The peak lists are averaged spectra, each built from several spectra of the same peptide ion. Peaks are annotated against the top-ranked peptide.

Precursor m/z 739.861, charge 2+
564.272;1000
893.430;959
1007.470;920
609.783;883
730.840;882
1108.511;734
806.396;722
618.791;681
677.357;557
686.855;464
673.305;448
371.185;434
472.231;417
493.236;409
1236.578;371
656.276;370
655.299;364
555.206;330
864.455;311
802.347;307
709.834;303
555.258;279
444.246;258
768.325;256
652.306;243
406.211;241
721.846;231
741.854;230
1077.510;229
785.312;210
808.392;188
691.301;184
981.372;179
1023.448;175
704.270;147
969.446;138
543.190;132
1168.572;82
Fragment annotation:
406.211  y3 +MQK
493.236  y4 +S
564.272  y5 +A
677.357  y6 +I
806.396  y7 +E
893.430  y8 +S
1007.470  y9 +N
1108.511  y10 +T
1236.578  y11 +Q
618.791  y11++
371.185  b3 +LEQ
472.231  b4 +T
673.305  b6 +NS
802.347  b7 +E
609.783  y11-H2O++
655.299  b6-H2O
656.276  b6-NH3
785.312  b7-NH3
969.446  b9-NH3
444.246  a4
730.840  parent-H2O++
Putative peptide: LEQTNSEIASMQK
Certainty: 99%
Monoisotopic mass: 1477.7083 Da
Explained intensity: 74%

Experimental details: Sample origin: Zea mays. Fragmented using CID.